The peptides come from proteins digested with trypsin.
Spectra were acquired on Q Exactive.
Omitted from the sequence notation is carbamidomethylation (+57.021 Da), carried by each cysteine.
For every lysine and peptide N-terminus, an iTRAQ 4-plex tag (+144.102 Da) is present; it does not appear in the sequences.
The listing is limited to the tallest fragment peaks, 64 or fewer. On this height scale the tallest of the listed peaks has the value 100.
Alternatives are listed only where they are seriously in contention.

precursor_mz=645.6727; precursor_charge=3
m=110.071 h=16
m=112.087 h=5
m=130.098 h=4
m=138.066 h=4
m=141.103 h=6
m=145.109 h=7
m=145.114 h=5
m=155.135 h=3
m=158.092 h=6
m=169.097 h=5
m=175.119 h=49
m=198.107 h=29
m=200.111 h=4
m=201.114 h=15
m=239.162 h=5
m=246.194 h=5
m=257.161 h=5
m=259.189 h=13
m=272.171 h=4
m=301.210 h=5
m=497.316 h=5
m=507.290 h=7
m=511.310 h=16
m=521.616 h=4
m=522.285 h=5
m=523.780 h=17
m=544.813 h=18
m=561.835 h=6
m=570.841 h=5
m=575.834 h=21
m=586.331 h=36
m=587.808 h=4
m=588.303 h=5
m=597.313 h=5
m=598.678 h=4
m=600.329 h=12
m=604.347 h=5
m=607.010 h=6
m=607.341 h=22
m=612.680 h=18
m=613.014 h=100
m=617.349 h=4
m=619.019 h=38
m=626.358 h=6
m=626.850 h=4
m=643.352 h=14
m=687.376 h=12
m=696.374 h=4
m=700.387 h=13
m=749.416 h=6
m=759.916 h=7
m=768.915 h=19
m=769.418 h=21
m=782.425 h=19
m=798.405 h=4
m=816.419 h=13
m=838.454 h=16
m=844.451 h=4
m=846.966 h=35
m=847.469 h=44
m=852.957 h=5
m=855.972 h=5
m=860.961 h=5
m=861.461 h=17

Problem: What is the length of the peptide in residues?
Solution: Peptide length = 13 residues.

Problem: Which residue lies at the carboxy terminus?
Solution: Arginine, i.e. R.

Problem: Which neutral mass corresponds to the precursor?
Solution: In daltons, 1933.996, from (m/z − 1.00728) × 3.

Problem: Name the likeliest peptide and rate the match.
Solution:
1. RHS(ph)IEKETPTNVR	99%

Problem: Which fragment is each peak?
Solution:
mz,ion
110.071,immonium H
112.087,immonium R-17
145.109,tag ion
158.092,y1-17
175.119,y1
257.161,y2-17
301.210,b1
507.290,b3-98
511.310,b6-98^2
544.813,y8^2
575.834,b7-98^2
586.331,y5
600.329,y9-18^2
613.014,precursor-98^3
626.358,b8-98^2
687.376,y6
700.387,y11-98^2
749.416,b5-98
768.915,y12-98^2
769.418,y12-98^2 iso1
782.425,b11-98^2
798.405,y7-18
816.419,y7

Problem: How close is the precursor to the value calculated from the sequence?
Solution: The deviation from the calculated m/z of 645.6732 is -0.8 ppm.